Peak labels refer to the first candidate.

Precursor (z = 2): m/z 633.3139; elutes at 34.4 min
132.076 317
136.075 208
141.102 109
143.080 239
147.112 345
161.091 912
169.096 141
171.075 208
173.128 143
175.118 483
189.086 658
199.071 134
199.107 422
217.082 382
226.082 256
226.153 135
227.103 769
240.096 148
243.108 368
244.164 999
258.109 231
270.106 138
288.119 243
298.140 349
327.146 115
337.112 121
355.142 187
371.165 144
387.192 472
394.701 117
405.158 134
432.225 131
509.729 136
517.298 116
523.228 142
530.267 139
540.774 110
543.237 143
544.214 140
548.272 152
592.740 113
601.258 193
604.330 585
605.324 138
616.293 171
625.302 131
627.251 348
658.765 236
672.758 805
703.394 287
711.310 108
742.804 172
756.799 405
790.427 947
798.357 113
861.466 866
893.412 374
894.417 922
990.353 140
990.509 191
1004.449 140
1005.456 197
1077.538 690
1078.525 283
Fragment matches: 147.112 [y1]; 161.091 [a2]; 171.075 [b2-H2O]; 189.086 [b2]; 226.153 [y2-H2O]; 244.164 [y2]; 258.109 [b3-H2O]; 270.106 [SEA-H2O internal]; 288.119 [SEA internal]; 405.158 [b4]; 517.298 [y5]; 530.267 [y11-H2O 2+]; 604.330 [y6]; 703.394 [y7]; 790.427 [y8]; 861.466 [y9]; 990.509 [y10]; 1004.449 [b11-H2O]; 1077.538 [y11]
Candidates:
* TSSEASVSSSVPK (high, 99%)
Modifications: none; Formula: C51H88N14O23; Precursor mass error: -1.1 ppm; Matched intensity: 41%; Backbone bonds with an ion: 9 of 12; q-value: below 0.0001; Order taken from the database: T1-S2, S9-V11

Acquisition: The biological material was derived from Cricetulus griseus. Experimental condition: strain: CHO-K1 (monoclonal antibody producing); material: cells; medium: SFM-II; treatment: temperature shift to 31 °C. Digestion enzyme: trypsin. How were the spectra acquired? On Orbitrap Eclipse, using HCD.